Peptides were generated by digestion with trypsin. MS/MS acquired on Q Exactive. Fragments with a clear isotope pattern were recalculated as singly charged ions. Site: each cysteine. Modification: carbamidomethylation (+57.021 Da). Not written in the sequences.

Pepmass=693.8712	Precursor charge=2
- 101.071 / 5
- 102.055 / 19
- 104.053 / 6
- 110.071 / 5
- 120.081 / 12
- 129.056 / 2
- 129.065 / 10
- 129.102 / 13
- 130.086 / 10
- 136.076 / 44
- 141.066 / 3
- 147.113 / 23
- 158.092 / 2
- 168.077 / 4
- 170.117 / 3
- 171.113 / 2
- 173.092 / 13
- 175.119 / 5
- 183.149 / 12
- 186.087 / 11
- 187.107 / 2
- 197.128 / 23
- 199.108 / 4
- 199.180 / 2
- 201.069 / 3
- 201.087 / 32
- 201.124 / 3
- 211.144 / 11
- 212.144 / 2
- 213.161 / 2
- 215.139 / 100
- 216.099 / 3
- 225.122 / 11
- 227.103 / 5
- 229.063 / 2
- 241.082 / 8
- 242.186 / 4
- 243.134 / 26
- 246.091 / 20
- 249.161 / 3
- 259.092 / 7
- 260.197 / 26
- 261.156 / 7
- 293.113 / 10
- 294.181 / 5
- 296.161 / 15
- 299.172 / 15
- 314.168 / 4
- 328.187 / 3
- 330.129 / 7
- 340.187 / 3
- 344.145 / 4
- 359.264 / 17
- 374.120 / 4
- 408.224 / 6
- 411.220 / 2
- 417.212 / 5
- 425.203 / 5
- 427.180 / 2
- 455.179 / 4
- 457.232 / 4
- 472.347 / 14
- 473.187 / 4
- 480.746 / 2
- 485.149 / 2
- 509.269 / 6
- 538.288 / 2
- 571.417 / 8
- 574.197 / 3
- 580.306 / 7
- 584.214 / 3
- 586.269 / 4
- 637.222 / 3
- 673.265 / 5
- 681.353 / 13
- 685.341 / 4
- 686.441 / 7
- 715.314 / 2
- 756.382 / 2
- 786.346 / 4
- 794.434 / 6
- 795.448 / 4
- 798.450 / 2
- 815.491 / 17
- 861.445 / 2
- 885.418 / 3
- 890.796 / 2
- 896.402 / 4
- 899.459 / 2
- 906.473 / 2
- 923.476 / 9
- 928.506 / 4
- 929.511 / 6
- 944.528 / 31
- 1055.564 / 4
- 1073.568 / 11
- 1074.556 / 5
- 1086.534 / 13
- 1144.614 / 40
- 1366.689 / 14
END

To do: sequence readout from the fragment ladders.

In neutral form, the 2+ precursor at m/z 693.8712 has a mass of 1385.728 Da.

We read the y series from the C-terminus, starting from water plus a proton (19.018):
y1 147.113: +128.095 = K
y2 260.197: +113.084 = L/I
y3 359.264: +99.067 = V
y4 472.347: +113.083 = L/I
y5 571.417: +99.070 = V
y6 686.441: +115.024 = D
y7 815.491: +129.050 = E
y8 944.528: +129.037 = E
y9 1073.568: +129.040 = E
y10 1144.614: +71.046 = A
MH+ exceeds the last y ion by 242.12, corresponding to a mass that would fit E + L/I, or K + N, or N + Q

b series | from N-terminus | start H+ (1.007):
b2 243.134: +242.127 = a mass that would fit E + L/I, or K + N
b3 314.168: +71.034 = A

Together the steps give {242.127}AEEEDVLVLK, with each open stretch written as its mass. L = Leu or Ile.

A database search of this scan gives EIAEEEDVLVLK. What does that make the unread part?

242.127 Da is EI, whose residues add up to 242.127.
Whole peptide: calculated 1385.729 Da, measured 1385.728.

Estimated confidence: 0.99
Peak identities: a1 at 102.055 | y1-H2O at 129.102 | y1-NH3 at 130.086 | y1 at 147.113 | int. AE-CO at 173.092 | int. AE at 201.087 | int. VL at 213.161 | a2 at 215.139 | b2-H2O at 225.122 | int. EE-H2O at 241.082 | y2-H2O at 242.186 | b2 at 243.134 | int. EE at 259.092 | y2 at 260.197 | b3-H2O at 296.161 | b3 at 314.168 | int. DVL at 328.187 | int. AEE at 330.129 | int. EDV at 344.145 | y3 at 359.264 | int. EED at 374.120 | b4-H2O at 425.203 | int. EDVL at 457.232 | y4 at 472.347 | int. EEDV at 473.187 | y5 at 571.417 | y6 at 686.441 | y7-NH3 at 798.450 | y7 at 815.491 | y8 at 944.528 | y9-H2O at 1055.564 | y9 at 1073.568 | y10 at 1144.614